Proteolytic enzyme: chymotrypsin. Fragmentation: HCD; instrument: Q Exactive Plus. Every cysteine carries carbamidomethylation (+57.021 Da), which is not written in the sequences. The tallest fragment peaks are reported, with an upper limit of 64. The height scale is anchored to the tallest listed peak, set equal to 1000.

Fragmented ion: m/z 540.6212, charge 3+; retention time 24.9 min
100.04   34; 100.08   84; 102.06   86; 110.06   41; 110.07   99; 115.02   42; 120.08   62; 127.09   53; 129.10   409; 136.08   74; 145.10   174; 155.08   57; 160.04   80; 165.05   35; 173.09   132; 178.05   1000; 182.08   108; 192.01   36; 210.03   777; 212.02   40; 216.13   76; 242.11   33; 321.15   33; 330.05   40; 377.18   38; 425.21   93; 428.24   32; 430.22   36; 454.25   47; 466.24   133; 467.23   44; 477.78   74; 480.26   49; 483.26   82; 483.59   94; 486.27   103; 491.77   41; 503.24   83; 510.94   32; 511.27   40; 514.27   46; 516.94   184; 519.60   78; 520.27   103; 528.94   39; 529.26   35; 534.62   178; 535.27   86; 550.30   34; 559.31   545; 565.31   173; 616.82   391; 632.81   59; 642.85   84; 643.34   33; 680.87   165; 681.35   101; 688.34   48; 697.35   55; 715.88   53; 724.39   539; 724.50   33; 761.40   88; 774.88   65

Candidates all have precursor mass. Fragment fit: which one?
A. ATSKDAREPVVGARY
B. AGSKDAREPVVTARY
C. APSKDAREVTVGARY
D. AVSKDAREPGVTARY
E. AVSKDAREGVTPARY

The answer is A. Per candidate, the matched b and y ions number 10 for A, 1 for B, 3 for C, 1 for D and 1 for E.

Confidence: secure, 99%
Annotation: 182.08 y1 | 466.24 y4 | 565.31 y5 | 559.31 y10^2 | 616.82 y11^2 | 680.87 y12^2 | 454.25 y12^3 | 724.39 y13^2 | 483.26 y13^3 | 516.94 y14^3 | 173.09 b2 | 503.24 b5 | 430.22 b8^2 | 321.15 y2-17 | 550.30 y10-18^2 | 715.88 y13-17^2 | 155.08 b2-18 | 242.11 b3-18 | 145.10 a2 | 534.62 p-18^3 | 102.06 Imm-E | 136.08 Imm-Y | 483.59 y13^3+i